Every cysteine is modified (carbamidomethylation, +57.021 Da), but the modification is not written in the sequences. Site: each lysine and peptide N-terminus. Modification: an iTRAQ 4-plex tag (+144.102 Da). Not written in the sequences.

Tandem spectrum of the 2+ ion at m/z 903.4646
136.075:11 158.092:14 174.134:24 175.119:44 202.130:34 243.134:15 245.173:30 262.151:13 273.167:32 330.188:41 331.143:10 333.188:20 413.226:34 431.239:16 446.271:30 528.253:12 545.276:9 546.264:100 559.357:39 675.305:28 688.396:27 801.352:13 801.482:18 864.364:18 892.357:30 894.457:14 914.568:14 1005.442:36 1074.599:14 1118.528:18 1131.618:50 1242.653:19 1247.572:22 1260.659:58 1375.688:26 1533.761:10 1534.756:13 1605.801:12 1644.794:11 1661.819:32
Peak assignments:
175.119,y1 +R
262.151,y2 +S
333.188,y3 +A
446.271,y4 +L
559.357,y5 +I
688.396,y6 +E
801.482,y7 +I
914.568,y8 +L
1074.599,y9 +C
1131.618,y10 +G
1260.659,y11 +E
1375.688,y12 +D
1533.761,y14 +GT
202.130,b1 +G
273.167,b2 +A
330.188,b3 +G
431.239,b4 +T
546.264,b5 +D
675.305,b6 +E
892.357,b8 +GC
1005.442,b9 +L
1118.528,b10 +I
1247.572,b11 +E
158.092,y1-17
1242.653,y11-18
413.226,b4-18
528.253,b5-18
174.134,a1
245.173,a2
864.364,a8
894.457,parent-18^2+
243.134,internal-IE
331.143,internal-GCL
1534.756,y14 iso1
Assignment: GAGTDEGCLIEILASR - 0.99
Chemical formula: C72[13C]3H128N21[15N]O27S | Calculated mass: 1804.9111 Da | Error: +2.0 ppm | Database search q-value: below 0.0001 | Taxon: Mus musculus | Measured neutral mass: 1804.915 Da | Order not shown by the fragments: none

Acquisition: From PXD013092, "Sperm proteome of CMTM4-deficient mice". The sample comes from Mus musculus. Recorded for this sample: material: sperm; itraq mix: Cmtm4 knockout and wild type. The sample was digested using trypsin. Instrument for these spectra: Q Exactive.